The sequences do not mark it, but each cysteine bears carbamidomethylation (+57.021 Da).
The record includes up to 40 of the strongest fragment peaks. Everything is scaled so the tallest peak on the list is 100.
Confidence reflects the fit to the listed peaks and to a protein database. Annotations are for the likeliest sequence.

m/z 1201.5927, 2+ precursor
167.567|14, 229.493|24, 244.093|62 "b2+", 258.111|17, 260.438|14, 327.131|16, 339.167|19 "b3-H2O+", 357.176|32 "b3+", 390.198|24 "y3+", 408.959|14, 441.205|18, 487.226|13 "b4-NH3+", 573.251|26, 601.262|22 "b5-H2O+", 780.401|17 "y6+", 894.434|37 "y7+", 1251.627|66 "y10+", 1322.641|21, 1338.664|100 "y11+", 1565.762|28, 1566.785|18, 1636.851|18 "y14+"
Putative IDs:
* ENLFDFANISPFLNNYLNEK (0.90)
Modifications: none
Molecular formula: C111H160N26O34
Monoisotopic mass: 2401.1590 Da
Precursor error: +4.9 ppm
Share of listed intensity explained: 66%
Bond coverage: 8 of 19
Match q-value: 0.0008

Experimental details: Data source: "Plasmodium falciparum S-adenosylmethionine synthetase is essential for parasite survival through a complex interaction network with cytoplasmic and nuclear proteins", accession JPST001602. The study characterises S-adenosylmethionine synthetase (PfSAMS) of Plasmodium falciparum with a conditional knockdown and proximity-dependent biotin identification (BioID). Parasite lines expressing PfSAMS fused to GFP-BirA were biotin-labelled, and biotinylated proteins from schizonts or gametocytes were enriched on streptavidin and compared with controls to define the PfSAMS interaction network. Recorded for this sample: organism: Plasmodium falciparum; strain: NF54; extract: streptavidin pull-down of biotinylated proteins; method: nanoLC-MS/MS Orbitrap Exploris 480 DDA positive mode. Digested with trypsin. Fragmented using HCD.